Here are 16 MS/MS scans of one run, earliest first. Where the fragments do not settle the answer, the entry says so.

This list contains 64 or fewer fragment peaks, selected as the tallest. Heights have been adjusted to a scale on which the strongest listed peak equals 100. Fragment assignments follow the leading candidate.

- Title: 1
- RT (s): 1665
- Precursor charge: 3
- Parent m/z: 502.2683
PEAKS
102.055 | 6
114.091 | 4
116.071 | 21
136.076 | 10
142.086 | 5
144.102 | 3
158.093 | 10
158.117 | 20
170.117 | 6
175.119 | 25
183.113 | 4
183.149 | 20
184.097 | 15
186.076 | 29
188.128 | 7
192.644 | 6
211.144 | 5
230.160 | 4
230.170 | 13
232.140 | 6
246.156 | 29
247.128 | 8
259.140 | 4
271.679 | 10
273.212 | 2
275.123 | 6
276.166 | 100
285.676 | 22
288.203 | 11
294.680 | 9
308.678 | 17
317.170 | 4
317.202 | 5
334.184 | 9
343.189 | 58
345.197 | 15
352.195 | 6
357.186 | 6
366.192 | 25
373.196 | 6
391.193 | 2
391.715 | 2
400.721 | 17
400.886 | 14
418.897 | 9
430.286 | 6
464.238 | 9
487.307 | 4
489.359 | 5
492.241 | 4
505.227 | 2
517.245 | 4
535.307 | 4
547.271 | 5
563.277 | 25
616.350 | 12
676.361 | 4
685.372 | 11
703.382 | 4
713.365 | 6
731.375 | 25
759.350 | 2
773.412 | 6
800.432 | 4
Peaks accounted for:
102.055  imm. E
158.093  y1-NH3
175.119  y1
230.170  intact tag
430.286  b2
487.307  b3
616.350  b4
703.382  a5
713.365  b5-H2O
731.375  b5
Assignment: [+229.1629]-ISGEDRSSPGNR picked at isotope +1
ID confidence: 45%
Runners-up: -

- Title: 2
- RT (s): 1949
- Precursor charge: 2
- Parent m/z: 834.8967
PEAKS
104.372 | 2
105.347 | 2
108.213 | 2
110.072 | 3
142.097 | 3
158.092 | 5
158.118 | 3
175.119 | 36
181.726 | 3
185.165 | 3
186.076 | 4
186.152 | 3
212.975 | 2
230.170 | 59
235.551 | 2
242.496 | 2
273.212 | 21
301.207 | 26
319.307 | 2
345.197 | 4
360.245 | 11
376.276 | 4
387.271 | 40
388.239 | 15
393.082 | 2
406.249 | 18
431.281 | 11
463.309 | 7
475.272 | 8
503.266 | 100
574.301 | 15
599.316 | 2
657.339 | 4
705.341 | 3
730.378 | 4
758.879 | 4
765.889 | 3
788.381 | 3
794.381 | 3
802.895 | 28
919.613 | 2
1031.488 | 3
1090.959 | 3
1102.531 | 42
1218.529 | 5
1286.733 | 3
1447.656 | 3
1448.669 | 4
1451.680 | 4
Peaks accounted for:
158.092  y1-NH3
175.119  y1
230.170  intact tag
273.212  a1
301.207  b1
360.245  a2
387.271  y3
388.239  b2
475.272  a3
503.266  b3
574.301  b4
599.316  y5-NH3
705.341  b5
730.378  y6
788.381  b6-CH4SO
802.895  prec-CH4SO++
1031.488  y9-CH4SO
1102.531  y10-CH4SO
1218.529  b10-CH4SO
Assignment: [+229.1629]-ASN[+0.9840]AMM[+15.9949]SNNDLVR
ID confidence: 95%
Runners-up: [+229.1629]-ASN[+0.9840]AM[+15.9949]MSNNDLVR (5%)
These differ only in where the modification sits.
Mass error: -1.3 ppm
Protein match: Tropomodulin-1 (Tmod1, P49813)

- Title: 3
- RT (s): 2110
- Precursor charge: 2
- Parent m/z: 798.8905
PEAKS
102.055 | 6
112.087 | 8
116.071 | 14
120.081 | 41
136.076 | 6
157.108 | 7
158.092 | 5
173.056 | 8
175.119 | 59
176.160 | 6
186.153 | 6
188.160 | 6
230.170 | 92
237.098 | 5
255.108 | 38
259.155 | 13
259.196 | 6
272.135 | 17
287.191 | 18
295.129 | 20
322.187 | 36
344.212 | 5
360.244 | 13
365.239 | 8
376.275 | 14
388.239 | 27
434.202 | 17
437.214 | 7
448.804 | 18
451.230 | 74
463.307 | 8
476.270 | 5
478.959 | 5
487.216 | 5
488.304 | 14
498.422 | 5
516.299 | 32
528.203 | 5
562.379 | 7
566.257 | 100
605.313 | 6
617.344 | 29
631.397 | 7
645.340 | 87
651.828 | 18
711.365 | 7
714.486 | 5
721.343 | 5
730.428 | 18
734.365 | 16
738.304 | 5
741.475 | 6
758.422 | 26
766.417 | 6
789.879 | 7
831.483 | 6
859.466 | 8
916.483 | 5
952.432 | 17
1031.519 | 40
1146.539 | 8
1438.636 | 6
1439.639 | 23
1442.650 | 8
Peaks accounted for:
102.055  imm. E
112.087  imm. R-NH3
120.081  imm. F
173.056  int GD
230.170  intact tag
259.196  a1
272.135  int DR
287.191  b1
295.129  y2
360.244  a2
388.239  b2
434.202  y3-NH3
451.230  y3
488.304  a3
516.299  b3
566.257  y4
617.344  a4
645.340  b4
651.828  b10++
730.428  a5
738.304  y6
758.422  b5
789.879  prec-H2O++
859.466  b6
952.432  y8
1031.519  b8
1146.539  b9
Assignment: [+229.1629]-GTQEITGDDRFE
ID confidence: 99%
Runners-up: -
Mass error: +2.1 ppm
Protein match: Titin (Ttn, A2ASS6)

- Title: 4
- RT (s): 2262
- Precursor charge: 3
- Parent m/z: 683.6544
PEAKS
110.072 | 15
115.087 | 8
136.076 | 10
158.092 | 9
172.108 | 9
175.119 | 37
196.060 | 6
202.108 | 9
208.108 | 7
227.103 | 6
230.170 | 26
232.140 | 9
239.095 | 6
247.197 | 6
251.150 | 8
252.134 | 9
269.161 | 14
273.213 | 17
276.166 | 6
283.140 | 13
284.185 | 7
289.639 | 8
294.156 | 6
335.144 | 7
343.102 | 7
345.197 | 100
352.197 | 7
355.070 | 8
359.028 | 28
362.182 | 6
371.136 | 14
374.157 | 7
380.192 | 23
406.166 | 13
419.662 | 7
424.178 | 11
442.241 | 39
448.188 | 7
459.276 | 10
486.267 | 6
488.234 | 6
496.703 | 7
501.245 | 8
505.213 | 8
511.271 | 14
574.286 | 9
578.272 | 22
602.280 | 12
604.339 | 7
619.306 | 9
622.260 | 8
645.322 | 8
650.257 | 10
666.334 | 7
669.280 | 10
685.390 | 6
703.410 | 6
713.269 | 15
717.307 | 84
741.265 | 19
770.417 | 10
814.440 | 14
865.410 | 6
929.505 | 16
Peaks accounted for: no assignments
Assignment: no reliable match

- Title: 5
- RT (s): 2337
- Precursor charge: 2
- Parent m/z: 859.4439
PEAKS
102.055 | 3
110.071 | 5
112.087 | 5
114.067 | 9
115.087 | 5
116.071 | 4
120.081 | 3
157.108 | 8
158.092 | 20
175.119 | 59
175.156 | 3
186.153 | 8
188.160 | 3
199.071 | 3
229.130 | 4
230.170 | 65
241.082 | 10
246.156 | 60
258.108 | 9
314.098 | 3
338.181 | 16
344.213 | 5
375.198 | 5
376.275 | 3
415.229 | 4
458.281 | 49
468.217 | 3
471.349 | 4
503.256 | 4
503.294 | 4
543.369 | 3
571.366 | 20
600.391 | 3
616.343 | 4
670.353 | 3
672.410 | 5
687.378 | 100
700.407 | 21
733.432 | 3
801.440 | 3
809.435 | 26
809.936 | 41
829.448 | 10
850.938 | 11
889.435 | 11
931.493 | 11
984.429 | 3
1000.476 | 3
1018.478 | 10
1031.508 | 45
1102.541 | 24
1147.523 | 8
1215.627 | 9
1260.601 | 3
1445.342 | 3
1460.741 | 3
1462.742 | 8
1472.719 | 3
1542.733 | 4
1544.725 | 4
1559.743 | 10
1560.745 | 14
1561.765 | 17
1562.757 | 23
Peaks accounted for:
102.055  imm. E
112.087  imm. R-NH3
157.108  y1-H2O
158.092  y1-NH3
175.119  y1
229.130  y2-NH3
230.170  intact tag
246.156  y2
258.108  int QE
375.198  y3
458.281  b1
503.256  y4
543.369  a2
571.366  b2
616.343  y5
670.353  y6-NH3
672.410  a3
687.378  y6
700.407  b3
829.448  b4
889.435  y8
1000.476  y9-H2O
1018.478  y9
1031.508  b6
1102.541  b7
1147.523  y10
1215.627  b8
1260.601  y11
1472.719  b10
Assignment: [+229.1629]-K[+100.0160]LEESDALQEAR
ID confidence: 90%
Runners-up: -
Mass error: -0.0 ppm
Protein match: Mitochondrial import inner membrane translocase subunit TIM44 (Timm44, O35857)

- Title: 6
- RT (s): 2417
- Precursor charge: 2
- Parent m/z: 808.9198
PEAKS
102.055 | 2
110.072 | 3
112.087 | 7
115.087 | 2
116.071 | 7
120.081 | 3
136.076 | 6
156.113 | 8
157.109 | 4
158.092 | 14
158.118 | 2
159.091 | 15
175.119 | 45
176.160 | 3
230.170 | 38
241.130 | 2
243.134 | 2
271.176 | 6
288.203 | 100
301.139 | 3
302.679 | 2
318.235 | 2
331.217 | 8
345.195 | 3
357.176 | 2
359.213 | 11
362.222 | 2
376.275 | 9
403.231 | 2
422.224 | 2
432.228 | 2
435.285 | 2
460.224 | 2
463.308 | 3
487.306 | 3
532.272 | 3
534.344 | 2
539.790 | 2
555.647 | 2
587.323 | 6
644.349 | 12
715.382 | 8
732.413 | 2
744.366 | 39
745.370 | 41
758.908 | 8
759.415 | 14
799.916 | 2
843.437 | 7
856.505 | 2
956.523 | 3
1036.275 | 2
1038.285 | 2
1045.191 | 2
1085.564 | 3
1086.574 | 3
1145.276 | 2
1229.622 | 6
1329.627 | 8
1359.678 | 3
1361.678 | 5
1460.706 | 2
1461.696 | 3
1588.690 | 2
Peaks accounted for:
102.055  imm. E
112.087  imm. R-NH3
157.109  y1-H2O
158.092  y1-NH3
175.119  y1
230.170  intact tag
243.134  int LE
271.176  y2-NH3
288.203  y2
331.217  a1
357.176  int K[+100.0160]Q
359.213  b1
403.231  y3
532.272  y4
587.323  b2
715.382  b3
799.916  prec-H2O++
843.437  b4
956.523  b5
1085.564  b6
1086.574  b6 iso1
1329.627  b8
Assignment: [+229.1629]-EK[+100.0160]QQLEEDLR
ID confidence: 90%
Runners-up: -
Mass error: -0.4 ppm
Protein match: Voltage-dependent L-type calcium channel subunit alpha-1S (Cacna1s, Q02789)

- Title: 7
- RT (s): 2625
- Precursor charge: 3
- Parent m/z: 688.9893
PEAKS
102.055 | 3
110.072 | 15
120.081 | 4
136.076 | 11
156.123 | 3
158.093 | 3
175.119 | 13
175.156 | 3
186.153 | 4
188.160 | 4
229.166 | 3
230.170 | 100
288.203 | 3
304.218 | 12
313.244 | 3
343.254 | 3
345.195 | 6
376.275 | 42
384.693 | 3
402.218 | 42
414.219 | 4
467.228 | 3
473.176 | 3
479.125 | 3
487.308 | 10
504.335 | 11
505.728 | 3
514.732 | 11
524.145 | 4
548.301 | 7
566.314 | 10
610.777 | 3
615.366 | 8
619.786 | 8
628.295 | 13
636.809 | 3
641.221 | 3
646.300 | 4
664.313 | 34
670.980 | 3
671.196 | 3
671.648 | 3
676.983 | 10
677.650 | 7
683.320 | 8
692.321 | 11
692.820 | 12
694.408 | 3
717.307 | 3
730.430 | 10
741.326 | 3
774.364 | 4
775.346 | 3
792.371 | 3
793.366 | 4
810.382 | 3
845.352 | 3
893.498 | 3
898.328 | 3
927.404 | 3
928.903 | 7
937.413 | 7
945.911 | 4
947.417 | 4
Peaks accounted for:
102.055  imm. E
120.081  imm. F
136.076  imm. Y
230.170  intact tag
376.275  y1
384.693  y4++
402.218  b2
487.308  y2-NH3
504.335  y2
514.732  y6-NH3++
628.295  y8-NH3++
636.809  y8++
646.300  b4-H2O
664.313  b4
683.320  prec-NH3+++
692.321  y9-H2O++
692.820  y9-NH3++
775.346  b5-H2O
Assignment: [+229.1629]-GDFDENLNYPEQK[+229.1629] and a calcium ion in place of two protons (+37.947 Da), position not fixed by the fragments
ID confidence: 90%
Runners-up: -
Protein match: Vacuolar protein sorting-associated protein 29 (Vps29, Q9QZ88)

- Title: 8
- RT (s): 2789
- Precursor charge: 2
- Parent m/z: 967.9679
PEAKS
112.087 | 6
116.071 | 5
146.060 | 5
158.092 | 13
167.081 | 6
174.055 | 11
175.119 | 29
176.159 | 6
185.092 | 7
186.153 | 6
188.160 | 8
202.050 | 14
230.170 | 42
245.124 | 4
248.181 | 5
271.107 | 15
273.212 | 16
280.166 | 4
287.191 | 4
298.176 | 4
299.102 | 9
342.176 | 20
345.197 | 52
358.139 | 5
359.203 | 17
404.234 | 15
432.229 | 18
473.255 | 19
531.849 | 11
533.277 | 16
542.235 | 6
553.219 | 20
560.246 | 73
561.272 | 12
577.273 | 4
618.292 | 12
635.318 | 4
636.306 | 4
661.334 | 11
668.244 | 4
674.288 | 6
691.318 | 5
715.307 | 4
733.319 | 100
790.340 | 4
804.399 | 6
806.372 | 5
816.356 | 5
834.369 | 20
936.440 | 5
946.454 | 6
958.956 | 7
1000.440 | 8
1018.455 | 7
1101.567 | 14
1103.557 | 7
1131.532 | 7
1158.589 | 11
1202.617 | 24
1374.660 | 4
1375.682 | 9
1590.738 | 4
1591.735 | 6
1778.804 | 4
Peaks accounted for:
112.087  imm. R-NH3
158.092  y1-NH3
167.081  int PS-H2O
175.119  y1
185.092  int PS
230.170  intact tag
245.124  y2-NH3
280.166  int PSL-H2O
298.176  int PSL
342.176  y3-NH3
345.197  b1
359.203  y3
404.234  a2
432.229  b2
533.277  a3
560.246  y4-NH3
561.272  b3
577.273  y4
618.292  b4
674.288  y5-NH3
691.318  y5
715.307  b5-H2O
733.319  b5
804.399  y6
806.372  a6
816.356  b6-H2O
834.369  b6
958.956  prec-H2O++
1000.440  b8-H2O
1018.455  b8
1101.567  y9
1131.532  b9
1202.617  y10
1374.660  y12
1590.738  y14
1591.735  y14 iso1
Assignment: [+229.1629]-DSEGDTPSLINW[+31.9898]PSR
ID confidence: 90%
Runners-up: -
Mass error: -0.4 ppm
Protein match: Supervillin (Svil, Q8K4L3)

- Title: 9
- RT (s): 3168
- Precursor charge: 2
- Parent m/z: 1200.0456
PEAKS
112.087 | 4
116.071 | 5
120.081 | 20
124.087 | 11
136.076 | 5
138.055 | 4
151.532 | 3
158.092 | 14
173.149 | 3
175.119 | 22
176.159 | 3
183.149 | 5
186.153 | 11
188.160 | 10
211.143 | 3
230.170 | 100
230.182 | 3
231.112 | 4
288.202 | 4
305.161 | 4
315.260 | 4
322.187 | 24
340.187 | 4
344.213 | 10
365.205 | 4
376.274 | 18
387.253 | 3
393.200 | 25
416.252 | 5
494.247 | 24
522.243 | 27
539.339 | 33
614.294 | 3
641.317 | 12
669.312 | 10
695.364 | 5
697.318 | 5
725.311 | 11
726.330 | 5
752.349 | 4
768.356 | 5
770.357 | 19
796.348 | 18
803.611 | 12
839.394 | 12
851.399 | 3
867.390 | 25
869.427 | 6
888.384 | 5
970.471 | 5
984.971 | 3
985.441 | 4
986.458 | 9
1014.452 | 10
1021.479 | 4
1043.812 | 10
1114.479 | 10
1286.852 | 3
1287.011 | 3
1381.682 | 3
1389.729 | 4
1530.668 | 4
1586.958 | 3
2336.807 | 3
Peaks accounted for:
112.087  imm. R-NH3
120.081  imm. F
136.076  imm. Y
158.092  y1-NH3
175.119  y1
230.170  intact tag
305.161  y2-NH3
322.187  y2
365.205  a1
393.200  b1
494.247  a2
522.243  b2
614.294  y4
641.317  a3
669.312  b3
752.349  b4-H2O
770.357  b4
869.427  b5
970.471  b6
985.441  y7
1114.479  y8
1530.668  y12
Assignment: [+229.1629]-M[+31.9898]EFTVTSLDENQEYEFR
ID confidence: 90%
Runners-up: -
Mass error: -3.0 ppm
Protein match: Titin (Ttn, A2ASS6)

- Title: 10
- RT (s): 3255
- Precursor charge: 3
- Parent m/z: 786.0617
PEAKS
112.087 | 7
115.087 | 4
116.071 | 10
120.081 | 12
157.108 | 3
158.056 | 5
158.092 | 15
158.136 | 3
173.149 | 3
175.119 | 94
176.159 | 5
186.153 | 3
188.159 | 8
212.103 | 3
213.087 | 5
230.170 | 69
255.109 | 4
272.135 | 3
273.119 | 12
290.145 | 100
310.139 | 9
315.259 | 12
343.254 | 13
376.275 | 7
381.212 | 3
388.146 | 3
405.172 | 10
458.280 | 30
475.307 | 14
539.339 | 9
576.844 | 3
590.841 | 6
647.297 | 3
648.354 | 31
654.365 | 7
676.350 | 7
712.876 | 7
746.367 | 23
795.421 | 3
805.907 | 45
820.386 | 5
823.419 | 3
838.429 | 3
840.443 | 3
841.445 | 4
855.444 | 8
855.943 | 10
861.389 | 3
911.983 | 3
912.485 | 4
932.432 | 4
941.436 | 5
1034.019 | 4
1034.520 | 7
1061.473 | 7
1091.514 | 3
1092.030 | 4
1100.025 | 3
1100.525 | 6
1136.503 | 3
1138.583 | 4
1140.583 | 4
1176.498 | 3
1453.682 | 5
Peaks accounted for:
112.087  imm. R-NH3
120.081  imm. F
157.108  y1-H2O
158.092  y1-NH3
175.119  y1
230.170  intact tag
272.135  y2-H2O
273.119  y2-NH3
290.145  y2
315.259  a1
343.254  b1
388.146  y3-NH3
405.172  y3
458.280  b2
590.841  b5++
647.297  y5
648.354  b6++
676.350  b3
712.876  b7++
746.367  y6
795.421  a4
805.907  b9++
823.419  b4
838.429  int DW[+31.9898]FK[+229.1629]
855.444  b10++
855.943  b10++ iso1
861.389  y7
911.983  b11++
912.485  b11++ iso1
932.432  y8
941.436  y13-NH3++
1034.019  b13++
1034.520  b13++ iso1
1061.473  y9
1176.498  y10
Assignment: [+229.1629]-IDW[+31.9898]FK[+229.1629]DEADVLEDDR
ID confidence: 90%
Runners-up: -
Mass error: -0.1 ppm
Protein match: Titin (Ttn, A2ASS6)

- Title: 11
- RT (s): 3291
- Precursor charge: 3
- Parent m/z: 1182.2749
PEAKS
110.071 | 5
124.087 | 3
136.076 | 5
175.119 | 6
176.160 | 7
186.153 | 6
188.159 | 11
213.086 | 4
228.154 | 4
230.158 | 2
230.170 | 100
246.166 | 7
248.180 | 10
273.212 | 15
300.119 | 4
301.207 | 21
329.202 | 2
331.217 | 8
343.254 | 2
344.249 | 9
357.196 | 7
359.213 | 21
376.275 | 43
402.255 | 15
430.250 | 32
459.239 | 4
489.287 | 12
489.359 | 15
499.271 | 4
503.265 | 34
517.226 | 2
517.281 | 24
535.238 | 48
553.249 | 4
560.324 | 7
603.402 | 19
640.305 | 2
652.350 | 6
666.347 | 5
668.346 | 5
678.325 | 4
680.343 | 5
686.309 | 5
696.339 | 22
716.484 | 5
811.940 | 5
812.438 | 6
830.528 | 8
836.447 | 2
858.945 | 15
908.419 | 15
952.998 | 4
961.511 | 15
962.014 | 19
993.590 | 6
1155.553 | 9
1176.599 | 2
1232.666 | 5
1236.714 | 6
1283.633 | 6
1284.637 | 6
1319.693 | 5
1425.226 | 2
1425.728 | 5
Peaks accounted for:
136.076  imm. Y
230.170  intact tag
273.212  a1
301.207  b1
376.275  y1
402.255  a2
430.250  b2
489.287  a3
489.359  y2
499.271  b3-H2O
517.281  b3
603.402  y3
652.350  a4
680.343  b4
716.484  y4
811.940  y12++
812.438  y12++ iso1
830.528  y5
908.419  b6
952.998  y15-NH3++
961.511  y15++
962.014  y15++ iso1
993.590  y6
1176.599  prec-NH3+++
1236.714  y9
Assignment: [+229.1629]-AESYP[+15.9949]DSSTLVIDVAERDDSGVYNINLK[+229.1629]
ID confidence: 35%
Runners-up: -

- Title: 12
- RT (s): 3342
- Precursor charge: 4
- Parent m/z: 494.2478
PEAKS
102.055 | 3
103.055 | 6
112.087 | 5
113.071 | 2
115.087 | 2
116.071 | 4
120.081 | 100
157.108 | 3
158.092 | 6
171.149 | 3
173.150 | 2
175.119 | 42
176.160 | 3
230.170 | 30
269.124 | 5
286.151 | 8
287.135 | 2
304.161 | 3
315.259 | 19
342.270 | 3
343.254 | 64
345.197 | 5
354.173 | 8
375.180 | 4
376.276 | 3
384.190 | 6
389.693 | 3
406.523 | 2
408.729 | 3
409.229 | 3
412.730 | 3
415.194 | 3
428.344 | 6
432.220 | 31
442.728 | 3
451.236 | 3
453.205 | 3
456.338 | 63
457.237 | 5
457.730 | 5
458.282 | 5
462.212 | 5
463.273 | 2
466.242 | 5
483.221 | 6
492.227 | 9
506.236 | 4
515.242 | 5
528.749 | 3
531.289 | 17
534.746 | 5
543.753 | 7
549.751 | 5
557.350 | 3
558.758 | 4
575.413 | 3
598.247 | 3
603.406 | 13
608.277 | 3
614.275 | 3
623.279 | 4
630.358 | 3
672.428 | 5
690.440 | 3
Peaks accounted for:
102.055  imm. E
112.087  imm. R-NH3
120.081  imm. F
157.108  y1-H2O
158.092  y1-NH3
175.119  y1
230.170  intact tag
286.151  y2-H2O
287.135  y2-NH3
304.161  y2
315.259  a1
343.254  b1
415.194  y4-NH3
428.344  a2
432.220  y4
456.338  b2
492.227  y9++
531.289  y5
575.413  a3
598.247  y11-H2O++
603.406  b3
630.358  y6
672.428  b4-H2O
690.440  b4
Assignment: [+229.1629]-LLFSADDSEVVVGAER with a potassium ion in place of a proton (+37.956 Da) (unlocalised)
ID confidence: 90%
Runners-up: -

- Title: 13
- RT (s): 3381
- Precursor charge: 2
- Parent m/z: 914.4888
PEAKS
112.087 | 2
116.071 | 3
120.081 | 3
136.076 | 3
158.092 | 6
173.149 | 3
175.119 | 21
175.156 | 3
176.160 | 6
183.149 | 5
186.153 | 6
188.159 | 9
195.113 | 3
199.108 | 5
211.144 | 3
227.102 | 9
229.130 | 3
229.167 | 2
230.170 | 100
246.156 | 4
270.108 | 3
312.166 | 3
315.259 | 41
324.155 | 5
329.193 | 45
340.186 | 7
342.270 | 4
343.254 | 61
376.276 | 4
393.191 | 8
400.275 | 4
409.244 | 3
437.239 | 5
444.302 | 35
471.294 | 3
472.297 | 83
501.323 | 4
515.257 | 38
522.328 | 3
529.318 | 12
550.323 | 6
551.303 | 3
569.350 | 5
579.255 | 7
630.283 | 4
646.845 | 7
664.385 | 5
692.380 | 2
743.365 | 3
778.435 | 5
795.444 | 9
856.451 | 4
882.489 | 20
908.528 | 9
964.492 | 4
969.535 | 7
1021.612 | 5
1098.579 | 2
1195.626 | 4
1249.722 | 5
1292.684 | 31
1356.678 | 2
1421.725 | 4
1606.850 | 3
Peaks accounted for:
112.087  imm. R-NH3
158.092  y1-NH3
175.119  y1
195.113  int PP
199.108  int EP-CO
227.102  int EP
229.130  y2-NH3
230.170  intact tag
246.156  y2
315.259  a1
324.155  int EPP
329.193  y3-CH4SO
340.186  int PEL
343.254  b1
393.191  y3
437.239  int PPEL
444.302  a2
472.297  b2
515.257  y5-CH4SO
550.323  int PPELI
569.350  b3
579.255  y5
630.283  y6-CH4SO
743.365  y13++
795.444  b5
856.451  y8-CH4SO
882.489  prec-CH4SO++
908.528  b6
969.535  y9-CH4SO
1021.612  b7
1098.579  y10-CH4SO
1195.626  y11-CH4SO
1249.722  b9
1292.684  y12-CH4SO
1356.678  y12
1421.725  y13-CH4SO
Assignment: [+229.1629]-LEPPELILDAN[+0.9840]M[+15.9949]AR
ID confidence: 95%
Runners-up: -
Mass error: -1.1 ppm
Protein match: Titin (Ttn, A2ASS6)

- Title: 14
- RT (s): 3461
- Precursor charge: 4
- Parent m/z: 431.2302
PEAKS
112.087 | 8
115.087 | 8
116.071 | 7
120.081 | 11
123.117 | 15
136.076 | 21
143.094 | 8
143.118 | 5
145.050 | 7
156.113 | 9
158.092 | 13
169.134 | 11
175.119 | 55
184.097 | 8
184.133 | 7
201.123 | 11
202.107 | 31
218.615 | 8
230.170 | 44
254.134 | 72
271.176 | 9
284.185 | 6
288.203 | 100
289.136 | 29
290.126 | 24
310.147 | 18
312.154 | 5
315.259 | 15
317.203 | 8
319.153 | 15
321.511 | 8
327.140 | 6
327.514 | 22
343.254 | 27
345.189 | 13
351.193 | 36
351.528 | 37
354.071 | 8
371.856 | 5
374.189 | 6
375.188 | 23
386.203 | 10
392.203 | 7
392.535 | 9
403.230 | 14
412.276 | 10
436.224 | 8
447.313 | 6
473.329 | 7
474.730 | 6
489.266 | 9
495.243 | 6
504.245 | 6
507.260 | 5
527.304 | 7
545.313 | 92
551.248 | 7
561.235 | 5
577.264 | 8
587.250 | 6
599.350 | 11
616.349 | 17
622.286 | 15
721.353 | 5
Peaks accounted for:
112.087  imm. R-NH3
158.092  y1-NH3
175.119  y1
230.170  intact tag
271.176  y2-NH3
288.203  y2
312.154  int PVD
315.259  a1
343.254  b1
386.203  y3-NH3
403.230  y3
412.276  b2-H2O
495.243  y9-H2O++
504.245  y9++
527.304  b3-H2O
545.313  b3
599.350  y5
616.349  b4
Assignment: [+229.1629]-ISDAVAALDPVDLR plus a potassium ion in place of a proton (+37.956 Da), site not determined
ID confidence: 90%
Runners-up: -
Protein match: Myomesin 2 (Myom2, Q14BI5)

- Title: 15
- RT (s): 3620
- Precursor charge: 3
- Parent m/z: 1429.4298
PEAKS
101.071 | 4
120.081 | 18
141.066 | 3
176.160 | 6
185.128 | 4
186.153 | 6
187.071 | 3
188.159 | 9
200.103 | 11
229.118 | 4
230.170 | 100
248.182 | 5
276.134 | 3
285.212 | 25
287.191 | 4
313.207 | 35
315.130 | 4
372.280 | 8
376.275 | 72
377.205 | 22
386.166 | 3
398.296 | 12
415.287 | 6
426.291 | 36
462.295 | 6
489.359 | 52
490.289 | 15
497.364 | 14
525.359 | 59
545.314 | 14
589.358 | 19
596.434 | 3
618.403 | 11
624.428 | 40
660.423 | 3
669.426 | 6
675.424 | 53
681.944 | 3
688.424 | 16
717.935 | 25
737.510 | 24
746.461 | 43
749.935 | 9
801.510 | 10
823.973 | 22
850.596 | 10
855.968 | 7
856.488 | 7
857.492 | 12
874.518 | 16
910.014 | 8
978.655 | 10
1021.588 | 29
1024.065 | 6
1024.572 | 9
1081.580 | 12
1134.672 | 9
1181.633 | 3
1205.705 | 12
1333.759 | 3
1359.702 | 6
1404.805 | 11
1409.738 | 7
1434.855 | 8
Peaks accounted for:
101.071  imm. Q
120.081  imm. F
185.128  int AI
187.071  int DA
200.103  int QA
229.118  int ID
230.170  intact tag
276.134  int FQ
315.130  int DAQ
376.275  y1
377.205  b1
386.166  int DAQA
426.291  b2-CH4SO
462.295  a2
489.359  y2
490.289  b2
525.359  b3-CH4SO
589.358  b3
618.403  y3
624.428  b4-CH4SO
675.424  y4
688.424  b4
737.510  b5-CH4SO
746.461  y5
749.935  b11++
801.510  b5
850.596  b6-CH4SO
855.968  b13++
857.492  y6-NH3
874.518  y6
978.655  b7-CH4SO
1021.588  y7
1134.672  y8
1205.705  y9
1333.759  y10
1404.805  y11
1434.855  b11-CH4SO
Assignment: [+229.1629]-M[+15.9949]LVVLLQANRDPDTAIDDAQVELDAQALFQAGELK[+229.1629] picked at isotope +1
ID confidence: 95%
Runners-up: -
Protein match: Annexin A5 (Anxa5, P48036)

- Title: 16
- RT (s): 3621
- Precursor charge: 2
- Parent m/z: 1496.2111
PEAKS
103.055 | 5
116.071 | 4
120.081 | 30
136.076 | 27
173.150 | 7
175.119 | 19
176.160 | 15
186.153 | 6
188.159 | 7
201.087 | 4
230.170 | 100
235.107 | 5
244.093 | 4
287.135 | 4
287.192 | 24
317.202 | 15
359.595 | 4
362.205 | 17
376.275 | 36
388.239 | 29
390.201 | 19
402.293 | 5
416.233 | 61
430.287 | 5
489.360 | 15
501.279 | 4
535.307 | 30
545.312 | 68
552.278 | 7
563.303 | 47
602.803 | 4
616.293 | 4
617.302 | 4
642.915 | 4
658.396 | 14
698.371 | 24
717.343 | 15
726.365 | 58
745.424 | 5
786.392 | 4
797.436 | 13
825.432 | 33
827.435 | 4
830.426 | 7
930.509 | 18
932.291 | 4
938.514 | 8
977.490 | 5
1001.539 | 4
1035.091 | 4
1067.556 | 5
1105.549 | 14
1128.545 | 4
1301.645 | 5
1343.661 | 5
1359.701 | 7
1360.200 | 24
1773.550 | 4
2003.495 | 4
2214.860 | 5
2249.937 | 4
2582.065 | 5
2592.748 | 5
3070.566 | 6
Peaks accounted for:
120.081  imm. F
136.076  imm. Y
175.119  y1
230.170  intact tag
235.107  int YA
244.093  int NE
287.135  y2-NH3
287.192  b1
388.239  a2
416.233  b2
535.307  a3
552.278  y4
563.303  b3
698.371  a4
726.365  b4
797.436  a5
825.432  b5
938.514  b6
1067.556  b7
1301.645  b9
Assignment: [+229.1629]-GEFYVIEYAAC[+57.0215]DATYNEIVTFER picked at isotope +2
ID confidence: 80%
Runners-up: [+229.1629]-GEFYVIEYAAC[+57.0215]DATYN[+0.9840]EIVTFER picked at isotope +1 (10%)
The extra dalton could be deamidation or an isotope peak.
Protein match: RNA-binding protein FXR1 (Fxr1, Q61584)

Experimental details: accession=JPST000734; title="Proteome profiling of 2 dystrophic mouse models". The sample was obtained from Mus musculus. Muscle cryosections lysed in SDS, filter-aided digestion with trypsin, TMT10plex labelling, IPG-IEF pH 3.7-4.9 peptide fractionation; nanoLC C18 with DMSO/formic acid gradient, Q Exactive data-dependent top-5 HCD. Experimental condition: strain: C57BL/6 background; material: tibialis anterior muscle; health: mixed: healthy and Duchenne muscular dystrophy models; time: 16 weeks of age; multiplexed genotypes: wild type, mdx, mdx52 (3 mice each); fraction: IEF fraction 09. The protein sample was treated with trypsin for digestion. The mass spectrometer used was Q Exactive, with HCD as the fragmentation method.